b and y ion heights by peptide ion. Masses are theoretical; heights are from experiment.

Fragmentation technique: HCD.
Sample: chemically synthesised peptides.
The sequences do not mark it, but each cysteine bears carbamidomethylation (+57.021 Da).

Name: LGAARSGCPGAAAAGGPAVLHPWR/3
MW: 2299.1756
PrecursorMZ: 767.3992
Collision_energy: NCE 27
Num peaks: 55
171.113 3 b2
175.119 7 y1
242.150 2 b3
298.159 14 y4++
354.701 3 y5++
361.198 3 y2
387.190 4 b8++
404.235 4 y6++
435.716 1 b9++
458.251 79 y3
464.227 30 b10++
469.288 4 b5
488.280 48 y8++
499.745 82 b11++
516.791 30 y9++
535.264 100 b12++
545.301 27 y10++
556.320 2 b6
570.783 60 b13++
580.820 23 y11++
595.310 41 y4
606.301 22 b14++
613.342 2 b7
616.338 18 y12++
634.812 12 b15++
651.857 11 y13++
663.323 20 b16++
687.375 1 y14++
708.394 35 y5
711.849 6 b17++
747.368 18 b18++
764.413 8 y16++
773.372 29 b8
796.902 13 b19++
807.462 13 y6
853.444 7 b20++
878.500 8 y7
921.973 27 b21++
927.447 6 b10
970.500 3 b22++
975.552 51 y8
998.484 18 b11
1032.574 22 y9
1063.539 3 b23++
1069.521 17 b12
1089.595 79 y10
1140.558 15 b13
1160.632 42 y11
1211.595 13 b14
1231.669 21 y12
1268.616 14 b15
1302.707 9 y13
1325.638 22 b16
1373.744 1 y14
1705.880 4 b20

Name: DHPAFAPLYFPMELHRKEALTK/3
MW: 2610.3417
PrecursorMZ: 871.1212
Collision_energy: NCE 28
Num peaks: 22
147.113 4 y1
248.160 3 y2
253.093 100 b2
350.146 4 b3
361.245 1 y3
368.674 1 b7++
421.183 7 b4
432.282 3 y4
568.251 5 b5
639.289 9 b6
689.419 2 y6
726.903 7 y12++
800.437 5 y13++
849.425 4 b8
881.969 4 y14++
982.579 2 y8
987.037 43 y16++
1012.489 2 b9
1022.556 21 y17++
1096.090 14 y18++
1131.609 11 y19++
1180.135 90 y20++

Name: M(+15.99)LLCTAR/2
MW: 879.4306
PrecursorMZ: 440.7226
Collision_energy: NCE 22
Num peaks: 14
175.119 5 y1
246.156 8 y2
254.121 1 y4++
261.127 39 b2
310.663 6 y5++
347.204 14 y3
367.205 1 y6++
374.211 29 b3
507.234 69 y4
534.241 2 b4
620.318 100 y5
635.289 1 b5
706.326 1 b6
733.403 13 y6

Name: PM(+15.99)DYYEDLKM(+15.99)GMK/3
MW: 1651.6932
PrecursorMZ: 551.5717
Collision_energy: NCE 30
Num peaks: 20
147.113 53 y1
245.095 31 b2
305.656 9 y5++
335.175 7 y3
360.122 34 b3
362.198 100 y6++
419.712 22 y7++
482.210 38 y4
523.186 48 b4
565.765 10 y9++
610.305 48 y5
647.296 19 y10++
686.249 30 b5
704.810 31 y11++
723.389 9 y6
778.328 27 y12++
838.416 30 y7
930.319 55 b7
967.459 8 y8
1130.522 7 y9

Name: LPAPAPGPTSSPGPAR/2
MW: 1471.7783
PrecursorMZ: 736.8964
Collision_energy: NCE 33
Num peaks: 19
175.119 37 y1
211.144 30 b2
282.181 25 b3
435.227 24 y9++
450.271 11 b5
497.283 15 y5
512.265 100 y11++
547.783 16 y12++
596.309 40 y13++
631.828 7 y14++
671.347 17 y7
680.354 12 y15++
772.395 9 y8
869.448 9 y9
926.469 15 y10
1023.522 91 y11
1094.559 13 y12
1191.612 35 y13
1262.649 15 y14

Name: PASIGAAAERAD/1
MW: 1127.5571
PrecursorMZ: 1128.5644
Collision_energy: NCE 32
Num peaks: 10
169.097 14 b2
256.129 57 b3
361.183 86 y3
369.213 15 b4
497.272 38 b6
561.263 17 y5
568.309 22 b7
760.358 21 y8
924.490 100 b10
995.527 81 b11

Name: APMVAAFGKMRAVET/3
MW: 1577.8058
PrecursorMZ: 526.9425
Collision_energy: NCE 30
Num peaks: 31
120.066 25 y1
169.097 30 b2
249.108 4 y2
300.138 9 b3
348.177 1 y3
399.206 12 b4
417.729 3 y7++
437.236 1 b9++
446.239 7 y8++
470.243 12 b5
519.774 13 y9++
541.280 2 b6
555.292 18 y10++
575.315 5 y5
580.807 13 b11++
590.811 53 y11++
640.345 79 y12++
665.860 2 b13++
688.349 2 b7
705.865 100 y13++
706.355 96 y6
730.381 3 b14++
754.392 26 y14++
834.450 5 y7
873.465 1 b9
891.472 18 y8
1038.540 11 y9
1109.577 6 y10
1160.607 1 b11
1180.614 7 y11
1279.683 1 y12

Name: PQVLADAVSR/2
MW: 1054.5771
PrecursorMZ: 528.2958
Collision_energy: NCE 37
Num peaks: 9
175.119 37 y1
226.119 100 b2
325.187 27 b3
432.257 37 y4
547.283 9 y5
618.321 28 y6
731.405 48 y7
830.473 58 y8
958.532 21 y9

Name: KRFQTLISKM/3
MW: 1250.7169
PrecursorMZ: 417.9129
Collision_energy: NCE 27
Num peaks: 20
150.058 91 y1
239.638 8 y4++
278.153 39 y2
296.180 6 y5++
331.193 10 b5++
365.185 67 y3
387.735 37 b6++
432.272 5 b3
444.277 10 b7++
478.269 100 y4
487.793 14 b8++
551.840 27 b9++
560.330 15 b4
562.318 5 y9++
591.353 27 y5
661.378 13 b5
692.401 10 y6
774.462 26 b6
887.546 26 b7
974.578 16 b8

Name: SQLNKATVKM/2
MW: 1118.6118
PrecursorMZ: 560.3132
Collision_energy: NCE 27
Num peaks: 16
150.058 9 y1
216.098 89 b2
278.153 74 y2
329.182 18 b3
377.222 12 y3
443.225 6 b4
452.768 21 y8++
478.269 8 y4
485.788 20 b9++
549.307 19 y5
677.401 10 y6
743.405 35 b7
791.444 37 y7
842.473 100 b8
904.528 64 y8
970.568 8 b9

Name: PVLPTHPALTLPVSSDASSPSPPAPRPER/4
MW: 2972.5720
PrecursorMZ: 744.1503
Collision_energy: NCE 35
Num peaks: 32
175.119 49 y1
197.128 89 b2
310.213 25 b3
323.190 8 b6++
371.716 4 b7++
401.214 13 y3
407.235 14 b8++
460.259 35 y8++
463.777 7 b9++
514.300 13 b10++
552.301 40 y10++
595.817 23 y11++
639.333 35 y12++
645.372 19 b6
674.852 100 y13++
732.365 27 y14++
775.882 19 y15++
813.448 25 b16++
813.462 25 b8
819.398 71 y16++
822.458 5 y7
868.932 21 y17++
917.458 71 y18++
919.511 11 y8
926.546 14 b9
974.000 6 y19++
1024.524 9 y20++
1027.594 13 b10
1103.596 8 y10
1140.678 18 b11
1165.111 19 y23++
1336.799 4 b13

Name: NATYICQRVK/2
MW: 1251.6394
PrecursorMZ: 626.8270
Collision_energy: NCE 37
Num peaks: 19
147.113 6 y1
186.087 49 b2
246.181 3 y2
287.135 19 b3
345.689 4 y5++
402.231 10 y6++
402.282 8 y3
450.198 2 b4
483.763 11 y7++
530.341 20 y4
534.287 13 y8++
563.282 3 b5
569.805 6 y9++
690.372 100 y5
803.456 91 y6
966.519 80 y7
1007.473 3 b8
1067.567 57 y8
1138.604 3 y9

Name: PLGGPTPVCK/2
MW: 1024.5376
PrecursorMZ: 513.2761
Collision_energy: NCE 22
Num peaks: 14
147.113 15 y1
211.144 65 b2
268.166 18 b3
307.143 8 y2
325.187 15 b4
464.750 8 y9++
503.265 12 y4
523.287 5 b6
701.365 17 y6
719.409 10 b8
758.387 10 y7
815.408 100 y8
879.439 10 b9
928.492 17 y9

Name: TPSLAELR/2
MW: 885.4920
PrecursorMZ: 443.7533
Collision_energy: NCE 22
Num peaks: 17
175.119 2 y1
199.108 32 b2
244.645 1 y4++
286.140 5 b3
288.203 14 y2
301.187 1 y5++
344.703 7 y6++
393.229 100 y7++
399.224 6 b4
417.246 8 y3
470.261 3 b5
488.283 38 y4
599.304 5 b6
601.367 14 y5
688.399 53 y6
712.388 1 b7
785.452 6 y7